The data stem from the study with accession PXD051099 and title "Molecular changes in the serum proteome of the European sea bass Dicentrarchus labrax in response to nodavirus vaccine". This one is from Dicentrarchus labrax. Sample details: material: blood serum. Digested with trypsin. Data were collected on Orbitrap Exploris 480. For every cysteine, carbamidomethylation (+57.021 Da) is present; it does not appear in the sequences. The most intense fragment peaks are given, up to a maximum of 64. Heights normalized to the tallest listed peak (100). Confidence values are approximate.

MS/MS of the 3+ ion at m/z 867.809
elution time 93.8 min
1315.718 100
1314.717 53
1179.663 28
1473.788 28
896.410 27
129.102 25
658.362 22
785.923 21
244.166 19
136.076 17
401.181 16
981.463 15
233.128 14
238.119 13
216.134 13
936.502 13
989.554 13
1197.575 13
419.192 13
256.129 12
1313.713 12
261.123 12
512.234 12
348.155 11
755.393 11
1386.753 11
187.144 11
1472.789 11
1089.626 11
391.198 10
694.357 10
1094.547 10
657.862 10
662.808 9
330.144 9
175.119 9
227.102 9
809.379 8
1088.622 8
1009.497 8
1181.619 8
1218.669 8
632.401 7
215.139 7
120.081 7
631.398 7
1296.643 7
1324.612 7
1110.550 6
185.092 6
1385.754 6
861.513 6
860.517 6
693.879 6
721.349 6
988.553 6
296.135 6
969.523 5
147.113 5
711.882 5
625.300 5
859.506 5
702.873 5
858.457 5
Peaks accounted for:
147.113	y1
244.166	y2
755.393	y7
969.523	y9
1179.663	y11
296.135	b3
625.300	b6
981.463	b9
1094.547	b10
711.882	b13^2+
129.102	y1-H2O
702.873	b13-H2O^2+
Sequence: TGHSELDQIISKLPITLPEGIDPK
Conf.: fairly confident
Runners-up: none found
Formula: C116H193N29O38
Intensity explained: 17%
Bond coverage: 9 of 23
Protein: B30.2/SPRY domain-containing protein (si:ch211-14a17.10, A0A8P4GA14)
Protein positions: 37-60
Organism: Dicentrarchus labrax
Observed mass: 2600.405 Da
Residues the ladder does not order: T1-H3, S4-L6, D7-I9, S11-L13, P14-I15, T16-L17, P18-D22
Likely also present: YPSAPEVELDMLVIR (2+, m/z 866.45): y1 175.119, b2 261.123, b3 348.155, b4 419.192, y5 631.398, y7 859.506, y8 988.553, y11 1313.713